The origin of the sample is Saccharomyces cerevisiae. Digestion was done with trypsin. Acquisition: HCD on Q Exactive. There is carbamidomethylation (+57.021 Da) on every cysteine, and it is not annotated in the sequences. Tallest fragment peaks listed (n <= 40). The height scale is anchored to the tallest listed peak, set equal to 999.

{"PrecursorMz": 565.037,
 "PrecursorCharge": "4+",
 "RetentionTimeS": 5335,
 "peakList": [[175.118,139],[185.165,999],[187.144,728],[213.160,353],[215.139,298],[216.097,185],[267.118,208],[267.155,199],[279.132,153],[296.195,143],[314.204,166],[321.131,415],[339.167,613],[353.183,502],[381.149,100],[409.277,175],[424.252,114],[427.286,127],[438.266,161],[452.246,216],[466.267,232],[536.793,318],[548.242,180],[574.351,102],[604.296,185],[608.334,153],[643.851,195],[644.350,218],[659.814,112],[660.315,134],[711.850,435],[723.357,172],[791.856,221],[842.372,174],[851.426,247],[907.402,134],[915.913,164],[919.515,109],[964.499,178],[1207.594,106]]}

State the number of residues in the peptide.
It contains 19 residues.

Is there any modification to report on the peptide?
Yes, modified as follows: oxidation on M16.

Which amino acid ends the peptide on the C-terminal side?
The residue is lysine (K).

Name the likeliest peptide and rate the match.
VITLFTCSQNELQDSM[Oxidation]VKK - 0.99

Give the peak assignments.
185.165 a(2), 213.160 b(2), 216.097 int SQ, 296.195 b(3)-H2O, 314.204 b(3), 353.183 y(6)-H2O(2+), 409.277 b(4)-H2O, 427.286 b(4), 574.351 b(5), 604.296 y(10)(2+), 608.334 y(5), 659.814 y(11)-NH3(2+), 660.315 y(11)-NH3(2+) isotope, 711.850 y(12)(2+), 723.357 y(6), 791.856 y(13)(2+), 842.372 y(14)(2+), 851.426 y(7), 907.402 y(15)-NH3(2+), 915.913 y(15)(2+), 964.499 y(8), 1207.594 y(10)

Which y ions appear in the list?
y5, y6, y7, y8, y10, y12, y13, y14 and y15.

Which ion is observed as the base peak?
That's a(2) at m/z 185.165, in other words the first 2 residues (VI), charge 1+, minus CO.

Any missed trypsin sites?
1 found, after K18.

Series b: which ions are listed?
b2, b3, b4 and b5.